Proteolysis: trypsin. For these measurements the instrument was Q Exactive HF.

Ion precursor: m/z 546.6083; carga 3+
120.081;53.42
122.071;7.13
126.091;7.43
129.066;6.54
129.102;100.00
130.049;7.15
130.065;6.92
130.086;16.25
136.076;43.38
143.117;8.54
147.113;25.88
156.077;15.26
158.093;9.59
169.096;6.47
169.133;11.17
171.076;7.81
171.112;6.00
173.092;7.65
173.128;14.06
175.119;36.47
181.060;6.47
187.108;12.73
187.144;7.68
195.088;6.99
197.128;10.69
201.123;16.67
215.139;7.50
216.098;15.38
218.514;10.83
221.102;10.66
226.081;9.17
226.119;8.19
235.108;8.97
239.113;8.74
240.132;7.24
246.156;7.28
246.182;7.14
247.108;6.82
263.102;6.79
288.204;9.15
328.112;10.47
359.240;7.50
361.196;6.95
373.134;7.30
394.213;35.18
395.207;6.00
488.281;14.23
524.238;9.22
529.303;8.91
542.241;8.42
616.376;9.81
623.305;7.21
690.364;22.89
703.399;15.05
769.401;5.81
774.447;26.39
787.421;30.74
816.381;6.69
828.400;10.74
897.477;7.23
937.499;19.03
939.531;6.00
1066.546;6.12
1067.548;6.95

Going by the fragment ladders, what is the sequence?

Precursor neutral mass is 1636.803 Da (m/z 546.6083, charge state 3+).

Start at 19.018 (water plus a proton) and follow the y series from the C-terminus:
y1 175.119: +156.101 = R
y2 246.156: +71.037 = A
y3 359.240: +113.084 = L/I
y4 488.281: +129.041 = E
y5 616.376: +128.095 = K
y6 703.399: +87.023 = S
y7 774.447: +71.048 = A
y8 937.499: +163.052 = Y
y9 1066.546: +129.047 = E
From the final y ion to the whole peptide (MH+): 571.26 = an unresolved gap

Combined: (571.26 Da)EYASKELAR. These steps give only the mass of each gap. L = Leu or Ile.

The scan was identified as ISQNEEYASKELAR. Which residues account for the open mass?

ISQNE accounts for the 571.26 gap (calc. 571.260).
Peptide mass: 1636.806 Da (calculated).

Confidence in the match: 99%
Fragment ions:
* 175.119 = y(1)
* 246.156 = y(2)
* 359.240 = y(3)
* 488.281 = y(4)
* 616.376 = y(5)
* 703.399 = y(6)
* 774.447 = y(7)
* 937.499 = y(8)
* 1066.546 = y(9)
* 201.123 = b(2)
* 158.093 = y(1)-NH3
* 173.128 = a(2)
* 373.134 = internal NEE
* 136.076 = imm(Y)
* 1067.548 = y(9) 13C